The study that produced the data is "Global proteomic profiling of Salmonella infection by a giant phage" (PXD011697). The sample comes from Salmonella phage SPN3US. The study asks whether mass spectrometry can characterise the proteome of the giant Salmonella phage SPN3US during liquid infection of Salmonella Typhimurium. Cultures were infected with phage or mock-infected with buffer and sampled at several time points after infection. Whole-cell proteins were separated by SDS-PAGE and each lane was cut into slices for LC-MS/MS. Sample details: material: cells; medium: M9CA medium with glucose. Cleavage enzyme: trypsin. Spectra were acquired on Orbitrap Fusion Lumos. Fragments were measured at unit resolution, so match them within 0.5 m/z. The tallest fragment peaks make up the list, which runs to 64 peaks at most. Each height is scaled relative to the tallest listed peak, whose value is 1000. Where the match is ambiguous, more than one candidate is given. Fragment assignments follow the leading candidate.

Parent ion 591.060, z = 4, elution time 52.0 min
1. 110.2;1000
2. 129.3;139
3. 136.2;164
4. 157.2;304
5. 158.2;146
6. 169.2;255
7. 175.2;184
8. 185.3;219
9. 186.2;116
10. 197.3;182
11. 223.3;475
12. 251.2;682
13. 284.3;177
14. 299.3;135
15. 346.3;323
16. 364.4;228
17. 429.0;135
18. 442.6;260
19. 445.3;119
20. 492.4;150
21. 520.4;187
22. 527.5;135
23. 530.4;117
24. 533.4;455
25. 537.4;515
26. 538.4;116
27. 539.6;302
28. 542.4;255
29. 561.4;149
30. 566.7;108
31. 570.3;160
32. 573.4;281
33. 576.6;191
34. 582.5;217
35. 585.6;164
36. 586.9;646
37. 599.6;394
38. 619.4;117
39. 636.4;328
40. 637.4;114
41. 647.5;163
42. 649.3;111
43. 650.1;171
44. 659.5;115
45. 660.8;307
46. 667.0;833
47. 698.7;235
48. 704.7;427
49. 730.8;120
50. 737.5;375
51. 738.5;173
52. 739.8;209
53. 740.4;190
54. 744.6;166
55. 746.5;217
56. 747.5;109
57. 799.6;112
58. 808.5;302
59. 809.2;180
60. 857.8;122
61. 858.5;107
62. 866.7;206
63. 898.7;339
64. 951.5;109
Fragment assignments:
  175.2 y1+
  537.4 y5+
  636.4 y6+
  737.5 y7+
  808.5 y14++
  539.6 y14+++
  667.0 y18+++
  704.7 y19+++
  251.2 b2+
  364.4 b3+
  647.5 b6+
  746.5 b7+
  442.6 b8++
  744.6 b13++
  157.2 y1-H2O+
  299.3 y3-H2O+
  346.3 b3-H2O+
  223.3 a2+
  520.4 a5+ or y5-NH3+
  530.4 y10++ or b5-H2O+
  586.9 precursor-H2O++++
  110.2 imm(H)
  136.2 imm(Y)
  538.4 y5+ isotope
  637.4 y6+ isotope
  738.5 y7+ isotope
  747.5 b7+ isotope
Putative peptide: HLLPSVVHYQQQGHTVGYAAR
Conf.: 99%
Other candidates: none close
Modified residues: none
Chemical formula: C106H161N33O29
Calculated mass: 2360.2138 Da
Explained intensity: 56%
Backbone bonds with an ion: 10 of 20
Measured neutral mass: 2360.211 Da
Order not shown by the fragments: H1-L2, P4-V6, Y9-G13, G17-A20